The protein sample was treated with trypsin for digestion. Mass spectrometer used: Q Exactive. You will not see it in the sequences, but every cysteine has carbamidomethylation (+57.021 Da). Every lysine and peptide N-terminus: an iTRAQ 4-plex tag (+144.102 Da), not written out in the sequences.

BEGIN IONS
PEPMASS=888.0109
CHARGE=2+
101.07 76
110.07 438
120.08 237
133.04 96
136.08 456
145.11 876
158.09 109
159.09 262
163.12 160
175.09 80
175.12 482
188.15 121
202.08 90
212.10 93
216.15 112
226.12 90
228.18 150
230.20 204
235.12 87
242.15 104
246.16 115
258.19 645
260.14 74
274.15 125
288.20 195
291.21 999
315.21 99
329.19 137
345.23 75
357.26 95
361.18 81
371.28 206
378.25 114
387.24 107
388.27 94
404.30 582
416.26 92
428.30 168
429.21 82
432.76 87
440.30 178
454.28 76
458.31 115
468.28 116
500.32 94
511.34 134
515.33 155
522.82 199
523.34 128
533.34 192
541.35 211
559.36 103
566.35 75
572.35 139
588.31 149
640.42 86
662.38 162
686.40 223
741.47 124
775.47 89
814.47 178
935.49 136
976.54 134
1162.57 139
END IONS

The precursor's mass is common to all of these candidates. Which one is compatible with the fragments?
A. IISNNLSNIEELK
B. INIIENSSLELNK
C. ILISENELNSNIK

A, sequence IISNNLSNIEELK. b and y ions matched to peaks: 11 for A, 2 for B and 5 for C.

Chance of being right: 0.99
Assigned peaks: y1 +K 291.21 | y2 +L 404.30 | y3 +E 533.34 | y4 +E 662.38 | y5 +I 775.47 | y7 +SN 976.54 | b1 +I 258.19 | b2 +I 371.28 | b3 +S 458.31 | b4 +N 572.35 | b5 +N 686.40 | y3-18 515.33 | b3-18 440.30 | a1 230.20 | internal-ISNN 429.21 | cleaved tag 145.11